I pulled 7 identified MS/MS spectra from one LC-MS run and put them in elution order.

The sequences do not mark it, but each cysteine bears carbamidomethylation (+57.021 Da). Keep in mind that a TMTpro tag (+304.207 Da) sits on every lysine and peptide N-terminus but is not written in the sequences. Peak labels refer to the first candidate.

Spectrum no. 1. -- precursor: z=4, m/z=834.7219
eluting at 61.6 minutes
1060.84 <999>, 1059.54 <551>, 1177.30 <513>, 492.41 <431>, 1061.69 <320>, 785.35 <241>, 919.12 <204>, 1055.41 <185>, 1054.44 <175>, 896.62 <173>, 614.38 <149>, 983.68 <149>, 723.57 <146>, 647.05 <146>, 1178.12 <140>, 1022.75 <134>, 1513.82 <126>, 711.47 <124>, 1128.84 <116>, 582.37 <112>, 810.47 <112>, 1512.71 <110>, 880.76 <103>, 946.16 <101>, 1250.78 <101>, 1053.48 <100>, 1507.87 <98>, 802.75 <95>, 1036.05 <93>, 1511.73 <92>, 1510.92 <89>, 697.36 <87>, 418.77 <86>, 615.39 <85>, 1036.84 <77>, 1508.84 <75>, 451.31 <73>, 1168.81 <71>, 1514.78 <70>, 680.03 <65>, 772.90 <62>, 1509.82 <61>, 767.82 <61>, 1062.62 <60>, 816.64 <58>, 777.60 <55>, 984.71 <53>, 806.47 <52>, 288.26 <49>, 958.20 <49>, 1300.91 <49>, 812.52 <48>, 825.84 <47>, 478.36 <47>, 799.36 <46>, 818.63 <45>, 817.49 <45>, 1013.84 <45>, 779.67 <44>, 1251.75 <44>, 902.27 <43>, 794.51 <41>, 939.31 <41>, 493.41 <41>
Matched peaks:
451.31	y1 +K
582.37	y2 +M
697.36	y3 +D
812.52	y4 +D
680.03	y6^2+ +NK
723.57	y7^2+ +S
772.90	y8^2+ +V
958.20	y11^2+ +IEQ
1022.75	y12^2+ +E
1128.84	y14^2+ +PD
1177.30	y15^2+ +P
785.35	y15^3+
1250.78	y16^2+ +F
418.77	b2^2+ +KV
983.68	b3 +F
492.41	b3^2+
647.05	b6^2+ +PPD
711.47	b7^2+ +E
896.62	b10^2+ +IEQ
946.16	b11^2+ +V
880.76	b15^3+
919.12	b16^3+ +D
794.51	y4-H2O
818.63	b2-H2O
984.71	b3 isotope
Matches:
1. KVFPPDEIEQVSNKDDMK 99%
PTMs: only the fixed ones
Elemental formula: C124[13C]28H247N27[15N]8O44S
Bond coverage: 12 of 17
Taxon: Homo sapiens

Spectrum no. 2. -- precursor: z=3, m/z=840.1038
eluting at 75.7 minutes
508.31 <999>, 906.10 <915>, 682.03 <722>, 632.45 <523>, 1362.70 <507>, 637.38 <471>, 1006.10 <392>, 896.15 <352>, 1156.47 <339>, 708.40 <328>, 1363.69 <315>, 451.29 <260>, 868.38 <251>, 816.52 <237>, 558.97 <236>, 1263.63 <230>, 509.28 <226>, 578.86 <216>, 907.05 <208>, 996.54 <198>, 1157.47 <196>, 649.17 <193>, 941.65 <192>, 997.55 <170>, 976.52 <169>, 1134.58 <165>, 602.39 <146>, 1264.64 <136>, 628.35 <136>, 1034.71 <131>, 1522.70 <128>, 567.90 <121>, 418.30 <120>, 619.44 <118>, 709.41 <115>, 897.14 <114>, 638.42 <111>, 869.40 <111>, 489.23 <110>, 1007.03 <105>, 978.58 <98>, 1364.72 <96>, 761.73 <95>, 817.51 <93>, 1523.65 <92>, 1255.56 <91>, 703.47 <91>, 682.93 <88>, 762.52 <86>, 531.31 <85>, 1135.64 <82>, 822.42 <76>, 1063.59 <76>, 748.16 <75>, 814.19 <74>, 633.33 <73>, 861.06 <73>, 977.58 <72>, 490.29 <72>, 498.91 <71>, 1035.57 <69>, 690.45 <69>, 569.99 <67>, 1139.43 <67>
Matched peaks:
451.29	y1 +K
508.31	y2 +G
637.38	y3 +E
708.40	y4 +A
868.38	y5 +C
996.54	y6 +Q
498.91	y6^2+
1156.47	y7 +C
578.86	y7^2+
1255.56	y8 +V
628.35	y8^2+
418.30	b1 +L
531.31	b2 +L
602.39	b3 +A
703.47	b4 +T
816.52	b5 +L
976.52	b6 +C
1063.59	b7 +S
1134.58	b8 +A
567.90	b8^2+
1263.63	b9 +E
632.45	b9^2+
1362.70	b10 +V
682.03	b10^2+
1522.70	b11 +C
761.73	b11^2+
906.10	b13^2+ +QC
941.65	b14^2+ +A
1006.10	b15^2+ +E
1034.71	b16^2+ +G
690.45	y4-H2O
1139.43	y7-NH3
558.97	b8-H2O^2+
619.44	y8-H2O^2+ or y3-H2O
509.28	y2 isotope
638.42	y3 isotope
709.41	y4 isotope
817.51	b5 isotope
869.40	y5 isotope
977.58	b6 isotope
1135.64	b8 isotope
1157.47	y7 isotope
1264.64	b9 isotope
1363.69	b10 isotope
1523.65	b11 isotope
Matches:
1. LLATLCSAEVCQCAEGK 99%
PTMs: only the fixed ones
Elemental formula: C93[13C]14H182N24[15N]4O34S3
Bond coverage: 16 of 16

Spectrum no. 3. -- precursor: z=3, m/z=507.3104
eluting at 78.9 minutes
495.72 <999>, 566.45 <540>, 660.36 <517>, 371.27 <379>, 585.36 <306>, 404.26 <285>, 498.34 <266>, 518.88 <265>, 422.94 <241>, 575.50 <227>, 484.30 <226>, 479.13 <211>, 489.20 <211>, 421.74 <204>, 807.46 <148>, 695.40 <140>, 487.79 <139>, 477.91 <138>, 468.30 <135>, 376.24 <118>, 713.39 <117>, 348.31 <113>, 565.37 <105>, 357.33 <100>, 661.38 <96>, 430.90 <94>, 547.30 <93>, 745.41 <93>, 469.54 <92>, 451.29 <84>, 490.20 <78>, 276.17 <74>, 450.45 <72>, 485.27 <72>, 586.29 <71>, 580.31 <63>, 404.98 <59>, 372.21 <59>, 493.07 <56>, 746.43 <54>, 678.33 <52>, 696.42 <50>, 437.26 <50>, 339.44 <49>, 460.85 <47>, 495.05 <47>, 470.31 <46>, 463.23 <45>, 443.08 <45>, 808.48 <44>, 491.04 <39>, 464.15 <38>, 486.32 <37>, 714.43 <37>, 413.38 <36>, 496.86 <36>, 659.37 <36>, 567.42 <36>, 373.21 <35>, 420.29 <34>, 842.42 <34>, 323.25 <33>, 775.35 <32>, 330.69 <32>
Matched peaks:
371.27	y3 +PVR
484.30	y4 +L
585.36	y5 +T
713.39	y6 +Q
357.33	y6^2+
430.90	y7^2+ +F
487.79	y8^2+ +I
547.30	b2 +IE
660.36	b3 +I
807.46	b4 +F
468.30	b5^2+ +Q
518.88	b6^2+ +T
575.50	b7^2+ +L
695.40	y6-H2O
348.31	y6-H2O^2+
421.74	y7-H2O^2+
566.45	b7-H2O^2+
372.21	y3 isotope
485.27	y4 isotope
586.29	y5 isotope
661.38	b3 isotope
714.43	y6 isotope
808.48	b4 isotope
Matches:
1. IEIFQTLPVR 99%
PTMs: only the fixed ones
Elemental formula: C65[13C]7H119N15[15N]2O18
Bond coverage: 6 of 9
Taxon: Homo sapiens

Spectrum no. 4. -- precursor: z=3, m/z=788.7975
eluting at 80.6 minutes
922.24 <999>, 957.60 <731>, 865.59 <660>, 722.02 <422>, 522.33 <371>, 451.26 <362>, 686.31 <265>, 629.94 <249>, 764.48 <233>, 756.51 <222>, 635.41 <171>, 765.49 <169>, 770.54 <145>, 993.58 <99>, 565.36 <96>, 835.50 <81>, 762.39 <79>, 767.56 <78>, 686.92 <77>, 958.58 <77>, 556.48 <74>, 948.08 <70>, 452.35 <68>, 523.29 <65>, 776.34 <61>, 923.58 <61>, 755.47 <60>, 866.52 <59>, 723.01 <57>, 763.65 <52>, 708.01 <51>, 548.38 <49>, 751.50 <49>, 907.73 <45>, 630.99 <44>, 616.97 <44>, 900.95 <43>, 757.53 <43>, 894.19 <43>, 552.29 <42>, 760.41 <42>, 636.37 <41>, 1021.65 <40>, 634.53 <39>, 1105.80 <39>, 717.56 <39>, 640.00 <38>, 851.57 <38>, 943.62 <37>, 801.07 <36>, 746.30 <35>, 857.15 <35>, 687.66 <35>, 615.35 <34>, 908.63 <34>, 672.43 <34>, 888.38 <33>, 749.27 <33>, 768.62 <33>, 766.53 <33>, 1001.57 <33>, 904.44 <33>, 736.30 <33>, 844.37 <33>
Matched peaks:
451.26	y1 +K
522.33	y2 +A
635.41	y3 +L
764.48	y4 +E
835.50	y5 +A
993.58	y7 +AS
751.50	b4
1001.57	b6 +HL
565.36	b7^2+ +Q
629.94	b8^2+ +E
686.31	b9^2+ +L
722.02	b10^2+ +A
865.59	b13^2+ +SAE
922.24	b14^2+ +L
957.60	b15^2+ +A
756.51	b11-H2O^2+
452.35	y1 isotope
523.29	y2 isotope
636.37	y3 isotope
Matches:
1. IAVYHLQELASAELAK 99%
PTMs: only the fixed ones
Elemental formula: C96[13C]14H180N22[15N]4O30
Bond coverage: 11 of 15
Taxon: Homo sapiens

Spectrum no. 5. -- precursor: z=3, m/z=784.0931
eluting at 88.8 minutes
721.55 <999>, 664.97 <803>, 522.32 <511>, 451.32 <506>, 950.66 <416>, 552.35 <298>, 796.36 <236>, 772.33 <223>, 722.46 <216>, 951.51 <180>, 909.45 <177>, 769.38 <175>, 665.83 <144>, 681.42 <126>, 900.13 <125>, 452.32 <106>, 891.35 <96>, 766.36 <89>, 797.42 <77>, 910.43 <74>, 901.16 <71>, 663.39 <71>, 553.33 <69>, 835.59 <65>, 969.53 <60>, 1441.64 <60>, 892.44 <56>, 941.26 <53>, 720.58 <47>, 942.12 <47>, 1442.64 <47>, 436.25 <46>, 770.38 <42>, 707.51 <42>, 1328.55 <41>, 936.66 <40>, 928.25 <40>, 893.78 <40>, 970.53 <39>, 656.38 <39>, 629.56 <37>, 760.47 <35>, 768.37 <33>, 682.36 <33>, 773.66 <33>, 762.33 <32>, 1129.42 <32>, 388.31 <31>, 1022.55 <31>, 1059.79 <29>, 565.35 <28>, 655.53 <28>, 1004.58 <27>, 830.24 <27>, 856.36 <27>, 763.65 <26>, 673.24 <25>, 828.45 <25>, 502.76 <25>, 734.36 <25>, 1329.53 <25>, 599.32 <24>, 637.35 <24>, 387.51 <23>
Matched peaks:
451.32	y1 +K
552.35	y2 +T
681.42	y3 +E
796.36	y4 +D
909.45	y5 +L
1022.55	y6 +I
436.25	b1 +M
599.32	b2 +Y
656.38	b3 +G
769.38	b4 +I
856.36	b5 +S
969.53	b6 +L
565.35	b7^2+ +C
664.97	b9^2+ +QA
1441.64	b10 +I
721.55	b10^2+
835.59	b12^2+ +LD
900.13	b13^2+ +E
950.66	b14^2+ +T
663.39	y3-H2O
1004.58	y6-H2O
828.45	a5
452.32	y1 isotope
553.33	y2 isotope
770.38	b4 isotope
797.42	y4 isotope
910.43	y5 isotope
970.53	b6 isotope
1442.64	b10 isotope
Matches:
1. MYGISLCQAILDETK 99%
PTMs: only the fixed ones
Elemental formula: C91[13C]14H174N20[15N]4O31S2
Bond coverage: 13 of 14
Taxon: Homo sapiens

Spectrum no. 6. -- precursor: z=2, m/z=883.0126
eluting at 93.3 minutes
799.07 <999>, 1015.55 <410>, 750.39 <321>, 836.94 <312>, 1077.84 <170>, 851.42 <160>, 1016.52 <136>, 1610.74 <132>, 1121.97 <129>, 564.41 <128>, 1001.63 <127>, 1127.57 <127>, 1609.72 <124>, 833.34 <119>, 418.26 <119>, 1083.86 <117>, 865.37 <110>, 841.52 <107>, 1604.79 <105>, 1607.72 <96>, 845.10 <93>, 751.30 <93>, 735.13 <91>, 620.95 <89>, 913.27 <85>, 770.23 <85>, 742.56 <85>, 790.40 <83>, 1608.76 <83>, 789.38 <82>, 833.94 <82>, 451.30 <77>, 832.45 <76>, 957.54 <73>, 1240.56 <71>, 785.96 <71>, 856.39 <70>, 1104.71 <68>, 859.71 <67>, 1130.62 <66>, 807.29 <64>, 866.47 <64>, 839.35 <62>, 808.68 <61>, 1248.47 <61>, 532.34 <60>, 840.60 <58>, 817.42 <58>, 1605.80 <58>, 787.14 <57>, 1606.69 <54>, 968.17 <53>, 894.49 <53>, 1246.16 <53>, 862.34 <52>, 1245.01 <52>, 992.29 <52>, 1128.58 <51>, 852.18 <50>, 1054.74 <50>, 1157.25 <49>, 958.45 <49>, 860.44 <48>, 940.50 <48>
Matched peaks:
1015.55	y9
1130.62	y10 +D
750.39	b5
807.29	b6 +G
894.49	b7 +S
1104.71	b9 +PL
418.26	y3-NH3
940.50	y8-H2O
789.38	b6-H2O
790.40	b6-NH3
751.30	b5 isotope
1016.52	y9 isotope
Matches:
1. GSSVDGSPLLLFLR 90%
PTMs: only the fixed ones
Elemental formula: C74[13C]7H134N18[15N]2O23
Bond coverage: 5 of 13
Taxon: Homo sapiens

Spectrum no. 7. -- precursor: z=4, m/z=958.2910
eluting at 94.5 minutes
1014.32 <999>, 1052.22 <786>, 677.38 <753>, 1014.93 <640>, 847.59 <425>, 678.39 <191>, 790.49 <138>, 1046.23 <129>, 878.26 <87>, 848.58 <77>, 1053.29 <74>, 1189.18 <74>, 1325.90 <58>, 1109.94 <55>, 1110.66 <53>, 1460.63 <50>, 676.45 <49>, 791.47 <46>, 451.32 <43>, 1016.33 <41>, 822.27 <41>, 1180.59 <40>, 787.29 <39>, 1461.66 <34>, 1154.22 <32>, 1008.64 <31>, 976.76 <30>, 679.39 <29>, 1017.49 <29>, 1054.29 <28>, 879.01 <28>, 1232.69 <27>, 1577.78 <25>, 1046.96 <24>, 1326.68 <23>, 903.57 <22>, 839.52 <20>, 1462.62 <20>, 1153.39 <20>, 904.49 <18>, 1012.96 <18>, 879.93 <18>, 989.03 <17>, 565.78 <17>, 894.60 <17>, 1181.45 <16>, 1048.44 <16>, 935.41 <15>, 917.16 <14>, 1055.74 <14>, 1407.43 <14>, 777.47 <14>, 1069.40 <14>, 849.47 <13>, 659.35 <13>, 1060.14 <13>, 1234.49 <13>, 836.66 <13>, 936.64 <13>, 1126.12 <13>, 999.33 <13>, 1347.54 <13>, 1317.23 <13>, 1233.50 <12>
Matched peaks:
451.32	y1 +K
677.38	y3 +PE
790.49	y4 +L
903.57	y5 +L
1180.59	y7 +YN
847.59	b10^2+
1189.18	b17^2+
1232.69	b18^2+ +S
1325.90	b20^2+ +SV
678.39	y3 isotope
791.47	y4 isotope
1181.45	y7 isotope
Matches:
1. AVDQSVLLMKPDAELSASSVYNLLPEK 99%
PTMs: only the fixed ones
Elemental formula: C153[13C]21H288N34[15N]6O52S
Bond coverage: 8 of 26
Taxon: Homo sapiens

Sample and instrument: Biological source: Homo sapiens. Sample details: material: retina (macular punch inferior to fovea); mixed in multiplex: post-mortem interval 12 h and 18 h, 7 donors; fraction: high pH fraction 31% acetonitrile. Proteins were cut into peptides with trypsin. MS/MS on Orbitrap Eclipse, fragmentation by CID. Fragment masses are of low resolution, good to about 0.5 m/z.